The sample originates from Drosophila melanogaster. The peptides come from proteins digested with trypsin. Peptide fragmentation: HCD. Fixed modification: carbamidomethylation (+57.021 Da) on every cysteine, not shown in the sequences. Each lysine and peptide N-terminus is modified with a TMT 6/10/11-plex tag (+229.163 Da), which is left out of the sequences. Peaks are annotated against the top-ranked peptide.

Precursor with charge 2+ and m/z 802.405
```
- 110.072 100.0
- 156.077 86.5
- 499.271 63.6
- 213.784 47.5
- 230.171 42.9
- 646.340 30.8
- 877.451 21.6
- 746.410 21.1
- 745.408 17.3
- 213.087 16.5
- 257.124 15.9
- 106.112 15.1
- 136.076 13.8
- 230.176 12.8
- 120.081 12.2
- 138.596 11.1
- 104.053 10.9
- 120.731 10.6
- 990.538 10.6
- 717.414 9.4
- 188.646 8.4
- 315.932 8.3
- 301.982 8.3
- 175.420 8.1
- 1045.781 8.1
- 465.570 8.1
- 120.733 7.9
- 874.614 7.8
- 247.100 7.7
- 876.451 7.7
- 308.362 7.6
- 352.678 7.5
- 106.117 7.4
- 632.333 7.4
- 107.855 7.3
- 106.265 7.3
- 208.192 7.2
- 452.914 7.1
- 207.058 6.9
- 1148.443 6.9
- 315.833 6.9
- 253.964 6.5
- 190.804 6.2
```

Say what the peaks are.
y1 +H 156.077, y2 +T 257.124, b3 +GPD 499.271, b4 +F 646.340, b5 +V 745.408, b6 +M 876.451, a5 717.414, internal-PD 213.087, imm M 104.053, imm H 110.072, imm F 120.081, cleaved tag 230.171

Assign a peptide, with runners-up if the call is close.
GPDFVMLAADTTH
Estimated confidence: near certain, 99%

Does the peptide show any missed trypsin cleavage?
No.

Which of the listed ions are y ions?
y1 and y2.